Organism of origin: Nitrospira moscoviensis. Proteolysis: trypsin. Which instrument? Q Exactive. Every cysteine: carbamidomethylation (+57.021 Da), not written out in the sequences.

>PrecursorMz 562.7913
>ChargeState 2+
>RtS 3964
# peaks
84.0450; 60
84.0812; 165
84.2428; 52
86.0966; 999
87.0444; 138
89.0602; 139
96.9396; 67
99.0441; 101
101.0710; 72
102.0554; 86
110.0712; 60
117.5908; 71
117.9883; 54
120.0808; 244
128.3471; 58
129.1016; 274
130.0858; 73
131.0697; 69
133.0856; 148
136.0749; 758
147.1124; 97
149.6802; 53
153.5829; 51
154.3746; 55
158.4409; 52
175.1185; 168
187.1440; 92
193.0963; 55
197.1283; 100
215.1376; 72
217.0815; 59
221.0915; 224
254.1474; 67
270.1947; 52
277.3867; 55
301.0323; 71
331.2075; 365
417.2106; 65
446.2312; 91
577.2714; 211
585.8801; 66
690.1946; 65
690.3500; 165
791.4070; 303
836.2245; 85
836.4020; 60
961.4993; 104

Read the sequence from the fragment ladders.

A neutral mass of 1123.568 Da follows from the precursor at m/z 562.7913 with charge 2+.

y fragments, read from the C-terminus, starting with one water and one proton (19.018):
y1 175.1185: +156.1007 = R
y? 331.2075: +156.0890 = a gap, perhaps R, or G + V
y? 446.2312: +115.0237 = D
y? 577.2714: +131.0402 = M
y? 690.3500: +113.0786 = L/I
y? 791.4070: +101.0570 = T
y? 961.4993: +170.0923 = a gap, perhaps A + V, or G + L/I
From the last y ion up to MH+: 163.08 = Y

What the steps support is Y[gap 170.0923]TLMD[gap 156.0890]R; they leave the rest open. Mass does not tell L from I, so L stands for either.

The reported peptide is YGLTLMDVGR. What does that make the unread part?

GL weighs 170.106, for the gap of 170.0923.
VG weighs 156.090, for the gap of 156.0890.
Its calculated mass is 1123.570 Da, and the precursor gives 1123.568.

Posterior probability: 99%
Peak identities: immonium L/I at 86.0966, immonium Y at 136.0749, y(1) at 175.1185, int. LT-28 at 187.1440, a(2) at 193.0963, int. LT-18 at 197.1283, int. LT at 215.1376, b(2) at 221.0915, y(3) at 331.2075, b(4)-18 at 417.2106, y(4) at 446.2312, y(5) at 577.2714, y(6) at 690.3500, y(7) at 791.4070, y(9) at 961.4993